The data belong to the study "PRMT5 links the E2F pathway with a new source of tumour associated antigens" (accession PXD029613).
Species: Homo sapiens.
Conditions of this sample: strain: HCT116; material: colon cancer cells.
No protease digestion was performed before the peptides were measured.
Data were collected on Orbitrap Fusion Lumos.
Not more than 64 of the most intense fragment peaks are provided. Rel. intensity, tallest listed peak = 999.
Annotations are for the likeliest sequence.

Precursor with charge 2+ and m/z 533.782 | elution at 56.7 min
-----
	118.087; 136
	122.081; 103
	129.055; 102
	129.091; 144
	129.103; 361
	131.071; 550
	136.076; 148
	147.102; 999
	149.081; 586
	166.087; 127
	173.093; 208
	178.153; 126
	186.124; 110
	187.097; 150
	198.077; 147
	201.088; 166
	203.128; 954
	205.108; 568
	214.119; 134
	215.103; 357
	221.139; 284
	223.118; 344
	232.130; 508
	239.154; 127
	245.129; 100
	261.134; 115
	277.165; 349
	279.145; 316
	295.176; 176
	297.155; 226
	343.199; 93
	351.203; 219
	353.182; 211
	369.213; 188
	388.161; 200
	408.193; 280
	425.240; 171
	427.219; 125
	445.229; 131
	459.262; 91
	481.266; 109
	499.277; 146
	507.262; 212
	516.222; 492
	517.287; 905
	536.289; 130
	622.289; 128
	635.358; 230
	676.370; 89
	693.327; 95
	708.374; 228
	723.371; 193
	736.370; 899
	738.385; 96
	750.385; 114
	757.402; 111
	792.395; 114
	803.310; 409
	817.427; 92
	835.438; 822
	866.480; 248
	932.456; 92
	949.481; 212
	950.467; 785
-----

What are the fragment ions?
y1 +V	118.09
y2 +N	232.13
y6	738.39
y7 +K	866.48
b2 +AE	201.09
b6	736.37
b7 +V	835.44
b8 +N	949.48
y2-H2O	214.12
y2-NH3	215.10
b4-NH3 2+	205.11
b7-H2O	817.43
b8-NH3	932.46
a2	173.09
a6	708.37
int. PFY	408.19
int. PFYV	507.26
int. KPFY	536.29
Y immonium	136.08

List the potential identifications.
AEKPFYVNV - confident, 99%

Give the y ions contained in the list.
y1, y2, y6 and y7.